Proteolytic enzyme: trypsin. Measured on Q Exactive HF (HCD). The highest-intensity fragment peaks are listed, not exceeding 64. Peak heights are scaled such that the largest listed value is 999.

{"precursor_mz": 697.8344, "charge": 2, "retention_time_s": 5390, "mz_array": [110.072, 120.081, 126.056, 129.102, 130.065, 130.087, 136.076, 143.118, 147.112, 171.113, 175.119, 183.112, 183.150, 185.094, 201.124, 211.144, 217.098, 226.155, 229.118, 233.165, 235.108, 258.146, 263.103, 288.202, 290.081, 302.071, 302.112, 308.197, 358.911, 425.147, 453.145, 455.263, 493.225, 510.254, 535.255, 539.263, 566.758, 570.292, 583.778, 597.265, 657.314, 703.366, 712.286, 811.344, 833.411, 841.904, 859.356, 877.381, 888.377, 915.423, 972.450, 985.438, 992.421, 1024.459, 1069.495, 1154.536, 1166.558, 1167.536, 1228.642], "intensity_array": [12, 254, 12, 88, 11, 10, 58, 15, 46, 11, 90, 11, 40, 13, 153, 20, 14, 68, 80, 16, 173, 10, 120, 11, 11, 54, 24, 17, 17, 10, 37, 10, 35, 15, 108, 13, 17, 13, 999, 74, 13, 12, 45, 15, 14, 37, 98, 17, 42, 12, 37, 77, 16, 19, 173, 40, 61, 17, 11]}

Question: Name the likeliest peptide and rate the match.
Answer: DLPPIFDGYSDR (prob. 99%)

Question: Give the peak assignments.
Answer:
m/z 120.081: Imm-F
m/z 136.076: Imm-Y
m/z 175.119: y1+
m/z 183.150: internal LP-CO
m/z 201.124: a2+
m/z 211.144: internal LP
m/z 229.118: b2+
m/z 235.108: internal FD-CO
m/z 263.103: internal FD
m/z 308.197: internal LPP
m/z 455.263: internal PPIF
m/z 535.255: y9++
m/z 570.292: internal PPIFD
m/z 583.778: y10++
m/z 597.265: y5+
m/z 712.286: y6+
m/z 859.356: y7+
m/z 972.450: y8+
m/z 1069.495: y9+
m/z 1166.558: y10+

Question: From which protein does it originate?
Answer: UDP-glycosyltransferase 87A2 (UGT87A2, O64733), residues 183 to 194 (other genes whose proteins hold it: 2).